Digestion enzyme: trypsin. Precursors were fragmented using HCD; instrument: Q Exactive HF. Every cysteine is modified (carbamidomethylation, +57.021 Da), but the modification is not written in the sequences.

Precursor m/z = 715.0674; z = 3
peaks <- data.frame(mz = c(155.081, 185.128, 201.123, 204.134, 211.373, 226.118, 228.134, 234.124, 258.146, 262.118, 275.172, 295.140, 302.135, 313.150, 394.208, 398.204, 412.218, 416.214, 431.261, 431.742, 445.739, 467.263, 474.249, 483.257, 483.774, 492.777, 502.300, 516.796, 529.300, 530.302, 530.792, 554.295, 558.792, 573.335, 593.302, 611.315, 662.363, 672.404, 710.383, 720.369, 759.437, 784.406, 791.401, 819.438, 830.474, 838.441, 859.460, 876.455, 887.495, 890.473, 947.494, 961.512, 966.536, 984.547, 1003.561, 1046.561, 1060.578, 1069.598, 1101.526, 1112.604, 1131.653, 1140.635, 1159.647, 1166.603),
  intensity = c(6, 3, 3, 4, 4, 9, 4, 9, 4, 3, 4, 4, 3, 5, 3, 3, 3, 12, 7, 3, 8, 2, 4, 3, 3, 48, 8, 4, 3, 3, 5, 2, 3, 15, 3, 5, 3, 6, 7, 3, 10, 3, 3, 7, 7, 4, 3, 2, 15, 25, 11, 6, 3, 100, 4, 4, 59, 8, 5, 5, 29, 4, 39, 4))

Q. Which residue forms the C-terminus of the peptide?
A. Lysine, i.e. K.

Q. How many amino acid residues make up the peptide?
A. Residue count: 22.

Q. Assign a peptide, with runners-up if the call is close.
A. GLRETYVALGVPGASVAAGVQK
How sure: 0.99

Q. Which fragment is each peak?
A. 155.081 int PG | 185.128 int AL | 226.118 int PGA | 228.134 int VQ | 258.146 y_2-NH3 | 275.172 y_2 | 313.150 int PGAS | 412.218 int PGASV | 431.261 y_4 | 445.739 b_8++ | 483.257 int PGASVA | 483.774 y_11-H2O++ | 492.777 y_11++ | 502.300 y_5 | 530.792 b_10++ | 573.335 y_6 | 672.404 y_7 | 720.369 b_6 | 759.437 y_8 | 819.438 b_7 | 830.474 y_9 | 887.495 y_10 | 890.473 b_8 | 966.536 y_11-H2O | 984.547 y_11 | 1003.561 b_9 | 1060.578 b_10 | 1131.653 a_11 | 1140.635 y_13 | 1159.647 b_11

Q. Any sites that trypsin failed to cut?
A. The sequence shows 1: after R3.